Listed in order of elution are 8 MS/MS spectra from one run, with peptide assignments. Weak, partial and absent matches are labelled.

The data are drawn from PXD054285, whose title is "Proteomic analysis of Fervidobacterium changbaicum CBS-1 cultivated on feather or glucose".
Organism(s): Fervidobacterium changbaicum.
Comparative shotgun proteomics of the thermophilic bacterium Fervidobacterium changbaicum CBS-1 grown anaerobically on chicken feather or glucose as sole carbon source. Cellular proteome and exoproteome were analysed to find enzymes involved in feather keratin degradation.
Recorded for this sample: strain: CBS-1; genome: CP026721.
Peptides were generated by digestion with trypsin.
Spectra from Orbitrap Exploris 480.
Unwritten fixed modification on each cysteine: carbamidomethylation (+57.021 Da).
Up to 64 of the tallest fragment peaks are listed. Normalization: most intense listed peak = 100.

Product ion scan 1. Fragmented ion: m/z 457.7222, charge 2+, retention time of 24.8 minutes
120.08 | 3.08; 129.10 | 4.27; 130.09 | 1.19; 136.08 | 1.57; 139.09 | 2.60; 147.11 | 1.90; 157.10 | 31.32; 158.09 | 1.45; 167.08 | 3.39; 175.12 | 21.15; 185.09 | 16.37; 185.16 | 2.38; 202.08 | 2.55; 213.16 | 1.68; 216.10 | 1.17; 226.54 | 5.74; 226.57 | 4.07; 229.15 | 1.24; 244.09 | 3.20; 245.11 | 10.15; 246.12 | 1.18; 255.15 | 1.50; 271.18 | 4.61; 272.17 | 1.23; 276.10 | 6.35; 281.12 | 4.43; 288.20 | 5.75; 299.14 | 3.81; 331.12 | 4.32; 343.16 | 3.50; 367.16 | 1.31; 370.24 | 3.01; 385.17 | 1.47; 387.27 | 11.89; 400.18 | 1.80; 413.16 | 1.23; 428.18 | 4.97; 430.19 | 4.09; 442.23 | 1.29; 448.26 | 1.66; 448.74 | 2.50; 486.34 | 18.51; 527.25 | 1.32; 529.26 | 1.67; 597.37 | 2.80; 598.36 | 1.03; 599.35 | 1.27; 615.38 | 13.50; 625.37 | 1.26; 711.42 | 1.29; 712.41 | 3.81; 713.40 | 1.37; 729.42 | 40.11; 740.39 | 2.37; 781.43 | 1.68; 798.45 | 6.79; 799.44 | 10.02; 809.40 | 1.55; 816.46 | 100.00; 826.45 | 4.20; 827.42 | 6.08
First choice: unidentified
Several fragments fit a peptide of similar m/z: PSNEVVIR, charge 2, m/z 457.26; its peaks: y1+ 175.12, b2+ 185.09, y2+ 288.20, b3+ 299.14, y3+ 387.27, b4+ 428.18, y4+ 486.34, b5+ 527.25, y5+ 615.38, y6+ 729.42, y7+ 816.46

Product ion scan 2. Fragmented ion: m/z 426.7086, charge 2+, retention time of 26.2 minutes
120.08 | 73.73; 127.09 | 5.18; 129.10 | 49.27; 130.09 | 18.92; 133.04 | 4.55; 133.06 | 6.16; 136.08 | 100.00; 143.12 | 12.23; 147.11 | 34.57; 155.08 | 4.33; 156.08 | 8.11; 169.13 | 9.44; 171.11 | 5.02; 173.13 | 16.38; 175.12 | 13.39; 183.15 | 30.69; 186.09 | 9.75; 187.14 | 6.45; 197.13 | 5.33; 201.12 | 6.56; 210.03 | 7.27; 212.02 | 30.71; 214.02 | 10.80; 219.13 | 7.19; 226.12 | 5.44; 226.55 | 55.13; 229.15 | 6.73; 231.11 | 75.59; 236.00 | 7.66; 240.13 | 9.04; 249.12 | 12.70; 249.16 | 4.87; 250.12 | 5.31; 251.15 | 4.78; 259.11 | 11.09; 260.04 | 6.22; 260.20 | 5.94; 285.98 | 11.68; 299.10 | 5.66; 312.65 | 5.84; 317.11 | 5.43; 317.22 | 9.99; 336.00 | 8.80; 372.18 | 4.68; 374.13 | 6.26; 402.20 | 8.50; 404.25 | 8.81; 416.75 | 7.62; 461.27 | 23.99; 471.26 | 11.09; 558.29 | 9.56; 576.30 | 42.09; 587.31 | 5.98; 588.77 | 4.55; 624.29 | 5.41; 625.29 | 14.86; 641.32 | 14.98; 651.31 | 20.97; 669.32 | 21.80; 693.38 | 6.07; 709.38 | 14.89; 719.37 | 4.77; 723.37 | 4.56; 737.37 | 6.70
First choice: EFDGSGIK
Confidence: almost certain, 99%
Mods: none | Formula: C37H57N9O14 | Monoisotopic mass: 851.4025 Da | Matched intensity: 32% | Order not fixed by the main ion series: none
Fragment assignments: {"y1+": 147.11, "y2+": 260.20, "y3+": 317.22, "y4+": 404.25, "y5+": 461.27, "y6+": 576.30, "y7+": 723.37, "y1-H2O+": 129.10, "y1-NH3+": 130.09, "y6-H2O+": 558.29, "b2-H2O+": 259.11, "b3-H2O+": 374.13, "a2+": 249.12, "internal-DGSG": 317.11, "immonium F": 120.08}

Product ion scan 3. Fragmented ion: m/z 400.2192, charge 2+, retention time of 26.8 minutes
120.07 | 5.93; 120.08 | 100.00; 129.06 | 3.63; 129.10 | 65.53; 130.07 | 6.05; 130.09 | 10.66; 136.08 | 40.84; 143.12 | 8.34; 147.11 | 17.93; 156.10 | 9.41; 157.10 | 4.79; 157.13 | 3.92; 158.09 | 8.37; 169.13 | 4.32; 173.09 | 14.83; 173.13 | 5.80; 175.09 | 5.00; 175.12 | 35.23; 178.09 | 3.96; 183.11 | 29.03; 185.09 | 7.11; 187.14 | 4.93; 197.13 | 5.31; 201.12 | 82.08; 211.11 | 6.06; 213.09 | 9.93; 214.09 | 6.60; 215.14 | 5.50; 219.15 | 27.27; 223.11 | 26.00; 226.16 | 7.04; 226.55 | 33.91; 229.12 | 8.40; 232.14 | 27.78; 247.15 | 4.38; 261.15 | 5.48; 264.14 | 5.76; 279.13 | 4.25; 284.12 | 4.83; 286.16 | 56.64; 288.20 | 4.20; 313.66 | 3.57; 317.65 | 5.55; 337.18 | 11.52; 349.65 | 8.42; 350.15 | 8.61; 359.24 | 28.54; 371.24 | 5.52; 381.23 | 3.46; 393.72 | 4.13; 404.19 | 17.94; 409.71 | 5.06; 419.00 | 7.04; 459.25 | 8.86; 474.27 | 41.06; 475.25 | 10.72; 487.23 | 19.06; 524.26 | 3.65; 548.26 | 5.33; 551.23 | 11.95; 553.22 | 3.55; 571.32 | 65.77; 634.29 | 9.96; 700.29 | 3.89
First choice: EVPDAIR
Confidence: highly likely, 85%
Other contenders: none of these, less likely, 15%
Mods: none | Formula: C34H58N10O12 | Monoisotopic mass: 798.4236 Da | Matched intensity: 33% | Order not fixed by the main ion series: E1-V2
Fragment assignments: {"y1+": 175.12, "y2+": 288.20, "y3+": 359.24, "y4+": 474.27, "y5+": 571.32, "y5++": 286.16, "b2+": 229.12, "y1-NH3+": 158.09, "b2-H2O+": 211.11, "a2+": 201.12, "internal-PDA": 284.12}

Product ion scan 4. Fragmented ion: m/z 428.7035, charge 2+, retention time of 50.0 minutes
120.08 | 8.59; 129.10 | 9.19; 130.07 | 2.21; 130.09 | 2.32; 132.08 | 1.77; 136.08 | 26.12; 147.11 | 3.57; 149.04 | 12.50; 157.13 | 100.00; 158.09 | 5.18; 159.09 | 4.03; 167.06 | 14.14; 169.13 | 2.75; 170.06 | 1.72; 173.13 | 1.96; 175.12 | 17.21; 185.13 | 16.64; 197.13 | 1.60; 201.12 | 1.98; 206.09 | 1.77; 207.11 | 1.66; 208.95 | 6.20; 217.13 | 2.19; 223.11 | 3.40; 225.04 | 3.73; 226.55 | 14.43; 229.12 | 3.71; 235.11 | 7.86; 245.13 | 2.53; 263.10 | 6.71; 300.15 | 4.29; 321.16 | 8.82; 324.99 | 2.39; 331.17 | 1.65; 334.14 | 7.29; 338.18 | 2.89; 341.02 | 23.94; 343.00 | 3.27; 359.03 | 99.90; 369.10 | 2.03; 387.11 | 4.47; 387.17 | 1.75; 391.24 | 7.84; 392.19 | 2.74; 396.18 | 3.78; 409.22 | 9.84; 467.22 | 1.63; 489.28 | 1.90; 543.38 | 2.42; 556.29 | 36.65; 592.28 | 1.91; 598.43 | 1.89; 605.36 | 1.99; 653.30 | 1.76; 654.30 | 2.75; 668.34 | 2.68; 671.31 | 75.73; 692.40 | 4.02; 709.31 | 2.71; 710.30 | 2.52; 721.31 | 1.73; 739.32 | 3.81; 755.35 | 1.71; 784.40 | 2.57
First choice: unidentified

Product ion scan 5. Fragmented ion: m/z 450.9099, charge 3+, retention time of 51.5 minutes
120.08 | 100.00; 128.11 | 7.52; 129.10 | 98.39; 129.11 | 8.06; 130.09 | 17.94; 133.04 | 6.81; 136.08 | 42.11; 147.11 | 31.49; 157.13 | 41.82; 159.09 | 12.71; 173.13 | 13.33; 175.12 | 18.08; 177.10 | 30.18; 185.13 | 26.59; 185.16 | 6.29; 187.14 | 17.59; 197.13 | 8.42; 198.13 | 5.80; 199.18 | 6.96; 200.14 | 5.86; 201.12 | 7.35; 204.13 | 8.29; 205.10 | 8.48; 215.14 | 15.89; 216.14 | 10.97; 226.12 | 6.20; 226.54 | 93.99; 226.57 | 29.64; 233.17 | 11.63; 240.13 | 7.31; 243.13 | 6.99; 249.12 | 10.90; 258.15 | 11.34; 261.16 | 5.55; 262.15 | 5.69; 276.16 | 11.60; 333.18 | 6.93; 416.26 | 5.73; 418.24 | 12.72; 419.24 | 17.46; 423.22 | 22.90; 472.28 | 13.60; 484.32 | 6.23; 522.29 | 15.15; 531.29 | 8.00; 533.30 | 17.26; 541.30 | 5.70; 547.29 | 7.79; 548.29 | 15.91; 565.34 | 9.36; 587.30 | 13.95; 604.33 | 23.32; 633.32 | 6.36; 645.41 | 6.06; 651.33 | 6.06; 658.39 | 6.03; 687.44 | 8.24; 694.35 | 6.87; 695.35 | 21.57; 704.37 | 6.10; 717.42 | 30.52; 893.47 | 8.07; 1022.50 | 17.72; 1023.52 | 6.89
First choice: LSKEELEVFEK
Confidence: almost certain, 99%
Mods: none | Formula: C61H99N13O21 | Monoisotopic mass: 1349.7078 Da | Matched intensity: 35% | Order not fixed by the main ion series: L1-S2
Fragment assignments: {"y1+": 147.11, "y2+": 276.16, "y3+": 423.22, "y4+": 522.29, "y5+": 651.33, "y7+": 893.47, "y8+": 1022.50, "b2+": 201.12, "b5+": 587.30, "y1-H2O+": 129.10, "y1-NH3+": 130.09, "y2-H2O+": 258.15, "y5-H2O+": 633.32, "a2+": 173.13, "immonium F": 120.08}

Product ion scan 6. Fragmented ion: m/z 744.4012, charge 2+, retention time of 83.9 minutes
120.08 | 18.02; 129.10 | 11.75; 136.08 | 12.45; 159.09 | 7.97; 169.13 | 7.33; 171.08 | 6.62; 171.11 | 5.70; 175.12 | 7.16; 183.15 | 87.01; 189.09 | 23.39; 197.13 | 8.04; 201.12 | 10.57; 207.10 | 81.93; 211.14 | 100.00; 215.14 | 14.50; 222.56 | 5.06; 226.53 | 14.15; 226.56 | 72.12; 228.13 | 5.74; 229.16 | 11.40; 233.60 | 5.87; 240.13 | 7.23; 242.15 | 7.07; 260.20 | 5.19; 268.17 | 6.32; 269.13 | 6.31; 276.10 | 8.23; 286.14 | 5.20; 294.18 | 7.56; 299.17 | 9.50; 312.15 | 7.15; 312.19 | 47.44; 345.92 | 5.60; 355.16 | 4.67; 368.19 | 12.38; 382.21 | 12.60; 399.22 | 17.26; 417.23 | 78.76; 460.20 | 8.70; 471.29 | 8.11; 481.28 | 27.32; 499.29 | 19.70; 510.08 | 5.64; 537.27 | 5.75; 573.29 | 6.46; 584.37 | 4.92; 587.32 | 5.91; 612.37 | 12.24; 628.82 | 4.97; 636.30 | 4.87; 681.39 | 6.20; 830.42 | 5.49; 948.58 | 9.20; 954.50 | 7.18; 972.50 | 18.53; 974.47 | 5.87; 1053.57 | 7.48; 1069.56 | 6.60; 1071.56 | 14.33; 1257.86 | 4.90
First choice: unknown

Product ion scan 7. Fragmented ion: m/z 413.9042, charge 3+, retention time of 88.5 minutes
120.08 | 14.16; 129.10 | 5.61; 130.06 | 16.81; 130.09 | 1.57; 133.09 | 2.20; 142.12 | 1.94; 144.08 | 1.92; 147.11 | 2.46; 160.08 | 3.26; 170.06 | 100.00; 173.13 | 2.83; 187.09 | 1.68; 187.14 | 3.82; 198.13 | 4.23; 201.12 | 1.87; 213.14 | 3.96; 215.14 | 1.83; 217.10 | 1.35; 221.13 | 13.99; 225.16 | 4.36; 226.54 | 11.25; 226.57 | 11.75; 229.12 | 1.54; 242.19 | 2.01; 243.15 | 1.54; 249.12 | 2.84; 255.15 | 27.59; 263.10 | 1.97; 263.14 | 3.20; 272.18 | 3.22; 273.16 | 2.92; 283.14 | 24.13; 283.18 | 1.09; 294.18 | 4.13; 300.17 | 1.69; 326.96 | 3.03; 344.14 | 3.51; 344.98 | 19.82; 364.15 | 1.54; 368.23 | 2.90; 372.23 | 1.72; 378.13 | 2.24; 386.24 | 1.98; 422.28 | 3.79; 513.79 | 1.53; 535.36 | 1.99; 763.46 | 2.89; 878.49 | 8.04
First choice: ITFDDLLKFK
Confidence: highly likely, 90%
Mods: none | Formula: C60H94N12O16 | Monoisotopic mass: 1238.6911 Da | Matched intensity: 15% | Order not fixed by the main ion series: I1-T2, D5-L6
Fragment assignments: {"y1+": 147.11, "y2+": 294.18, "y3+": 422.28, "y4+": 535.36, "y6+": 763.46, "y7+": 878.49, "b2+": 215.14, "y1-H2O+": 129.10, "y1-NH3+": 130.09, "a2+": 187.14, "immonium F": 120.08}

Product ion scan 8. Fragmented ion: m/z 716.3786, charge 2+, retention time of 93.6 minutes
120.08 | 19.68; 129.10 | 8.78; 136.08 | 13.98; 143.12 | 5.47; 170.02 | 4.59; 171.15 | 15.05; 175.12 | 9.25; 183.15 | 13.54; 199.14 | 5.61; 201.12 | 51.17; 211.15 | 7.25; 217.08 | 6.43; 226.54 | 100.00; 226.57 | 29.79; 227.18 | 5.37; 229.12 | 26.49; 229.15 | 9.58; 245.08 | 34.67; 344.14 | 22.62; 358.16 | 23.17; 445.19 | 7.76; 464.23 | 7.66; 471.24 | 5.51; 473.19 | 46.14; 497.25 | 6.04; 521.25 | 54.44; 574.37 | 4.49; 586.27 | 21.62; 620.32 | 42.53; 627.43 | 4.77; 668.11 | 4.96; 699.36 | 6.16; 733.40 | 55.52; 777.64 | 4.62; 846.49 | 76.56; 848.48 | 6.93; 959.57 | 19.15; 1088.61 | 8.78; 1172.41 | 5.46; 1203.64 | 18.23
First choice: EDIEVIMTGGVIR
Confidence: about even, 60%
Other contenders: none of these, about even, 40%
Fragment assignments: {"y1+": 175.12, "y7+": 733.40, "y8+": 846.49, "b2+": 245.08, "b3+": 358.16, "b5+": 586.27, "b6+": 699.36, "a2+": 217.08}